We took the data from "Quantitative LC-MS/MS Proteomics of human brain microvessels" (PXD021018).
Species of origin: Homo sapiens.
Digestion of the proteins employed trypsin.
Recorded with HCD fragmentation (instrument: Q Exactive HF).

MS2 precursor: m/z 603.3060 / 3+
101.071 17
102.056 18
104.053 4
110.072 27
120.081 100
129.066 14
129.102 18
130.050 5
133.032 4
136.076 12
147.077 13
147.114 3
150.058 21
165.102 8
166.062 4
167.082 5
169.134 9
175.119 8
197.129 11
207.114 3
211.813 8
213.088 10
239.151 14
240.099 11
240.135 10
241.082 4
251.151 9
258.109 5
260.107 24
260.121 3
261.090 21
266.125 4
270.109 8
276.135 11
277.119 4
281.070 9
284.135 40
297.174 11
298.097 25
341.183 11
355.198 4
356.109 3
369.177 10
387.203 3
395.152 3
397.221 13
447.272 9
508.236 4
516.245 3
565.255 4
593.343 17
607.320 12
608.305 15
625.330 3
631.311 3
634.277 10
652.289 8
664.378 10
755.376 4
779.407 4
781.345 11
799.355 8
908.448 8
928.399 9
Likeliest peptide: QKPDGVFQEDAPVIHQ
Conf.: 0.99
PTMs: none | Elemental formula: C80H122N22O26 | Intensity explained: 64% | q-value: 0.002 | Precursor neutral mass: 1806.896 Da | Order not shown by the fragments: Q1-V6, F7-Q8, P12-V13
Fragment annotation: a1 (101.071), E immonium (102.056), H immonium (110.072), b2-H2O(2+) (120.081), y1-H2O (129.066), y1-NH3 (130.050), y1 (147.077), internal PV-CO (169.134), internal PV (197.129), internal PD (213.088), b2-H2O (239.151), internal QE-H2O (240.099), b2-NH3 (240.135), internal IH (251.151), internal QE (258.109), y2-H2O (266.125), internal PDG (270.109), internal FQ (276.135), y2 (284.135), y5(2+) (297.174), internal KPD (341.183), internal PDGV (369.177), y3 (397.221), internal PVIH (447.272), internal PDGVF (516.245), y5 (593.343), b6-H2O (607.320), b6-NH3 (608.305), b6 (625.330), y6 (664.378), b7-NH3 (755.376), y7 (779.407), y8 (908.448)